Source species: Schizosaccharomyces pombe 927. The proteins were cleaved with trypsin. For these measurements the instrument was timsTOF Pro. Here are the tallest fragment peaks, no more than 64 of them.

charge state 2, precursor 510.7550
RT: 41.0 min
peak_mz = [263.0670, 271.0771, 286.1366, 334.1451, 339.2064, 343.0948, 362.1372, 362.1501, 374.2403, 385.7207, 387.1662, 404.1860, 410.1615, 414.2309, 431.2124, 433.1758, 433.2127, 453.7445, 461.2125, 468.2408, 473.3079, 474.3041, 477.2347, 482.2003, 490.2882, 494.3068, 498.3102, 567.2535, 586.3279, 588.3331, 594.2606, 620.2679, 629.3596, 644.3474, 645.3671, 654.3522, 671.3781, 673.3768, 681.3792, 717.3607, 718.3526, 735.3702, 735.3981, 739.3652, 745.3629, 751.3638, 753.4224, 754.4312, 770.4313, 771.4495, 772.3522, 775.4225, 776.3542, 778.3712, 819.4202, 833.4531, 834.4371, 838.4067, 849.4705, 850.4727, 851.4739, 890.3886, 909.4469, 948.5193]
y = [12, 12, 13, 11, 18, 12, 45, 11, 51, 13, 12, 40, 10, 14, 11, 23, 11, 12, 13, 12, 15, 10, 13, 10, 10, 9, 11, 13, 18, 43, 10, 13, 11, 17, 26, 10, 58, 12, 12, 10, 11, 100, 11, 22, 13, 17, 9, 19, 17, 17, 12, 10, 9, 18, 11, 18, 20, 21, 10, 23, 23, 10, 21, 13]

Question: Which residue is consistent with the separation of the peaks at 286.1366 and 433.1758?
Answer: Here the gap is 147.0392, a match for methionine (M) with oxidation with its residue mass of 147.0354.

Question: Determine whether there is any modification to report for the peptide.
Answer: Yes, specifically oxidation on M4.

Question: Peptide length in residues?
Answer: It has 9 residues.

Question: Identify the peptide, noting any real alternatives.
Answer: DAVM(ox)DVVQK 99%

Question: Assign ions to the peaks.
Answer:
y6: 735.37
y3: 374.24
int VM(ox)D: 362.14
y5: 588.33
b4: 433.18
y7: 834.44
y4: 473.31
b3: 286.14
y6-17: 718.35
y6-18: 717.36